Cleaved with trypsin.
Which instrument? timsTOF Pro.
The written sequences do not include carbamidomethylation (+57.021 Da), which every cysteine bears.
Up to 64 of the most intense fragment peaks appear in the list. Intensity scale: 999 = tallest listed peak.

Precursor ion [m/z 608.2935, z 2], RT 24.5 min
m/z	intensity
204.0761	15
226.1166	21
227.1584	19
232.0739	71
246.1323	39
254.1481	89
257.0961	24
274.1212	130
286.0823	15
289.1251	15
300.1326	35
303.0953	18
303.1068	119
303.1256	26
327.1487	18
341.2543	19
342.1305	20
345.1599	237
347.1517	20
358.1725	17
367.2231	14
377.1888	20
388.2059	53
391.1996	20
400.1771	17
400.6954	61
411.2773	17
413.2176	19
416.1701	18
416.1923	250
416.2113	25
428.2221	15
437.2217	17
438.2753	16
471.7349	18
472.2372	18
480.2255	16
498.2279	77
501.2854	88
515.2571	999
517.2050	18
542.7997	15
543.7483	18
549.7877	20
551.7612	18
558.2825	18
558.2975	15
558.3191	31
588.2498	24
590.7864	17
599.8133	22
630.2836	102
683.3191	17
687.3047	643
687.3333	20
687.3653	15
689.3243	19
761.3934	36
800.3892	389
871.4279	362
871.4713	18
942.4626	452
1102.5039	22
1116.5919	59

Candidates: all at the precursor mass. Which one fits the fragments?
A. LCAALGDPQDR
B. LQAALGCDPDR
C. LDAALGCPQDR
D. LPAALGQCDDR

LCAALGDPQDR, listed as A. b and y ions matched: 12 for A, 2 for B, 3 for C and 2 for D.

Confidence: 99%
Ion assignments:
* 226.1166 = internal PQ
* 232.0739 = internal CA
* 274.1212 = b2
* 327.1487 = b3-18
* 345.1599 = b3
* 400.6954 = y7(2+)
* 416.1923 = b4
* 471.7349 = y9(2+)
* 472.2372 = y9(2+) isotope
* 498.2279 = y4-17
* 515.2571 = y4
* 630.2836 = y5
* 683.3191 = b7-18
* 687.3047 = y6
* 800.3892 = y7
* 871.4279 = y8
* 942.4626 = y9
* 1102.5039 = y10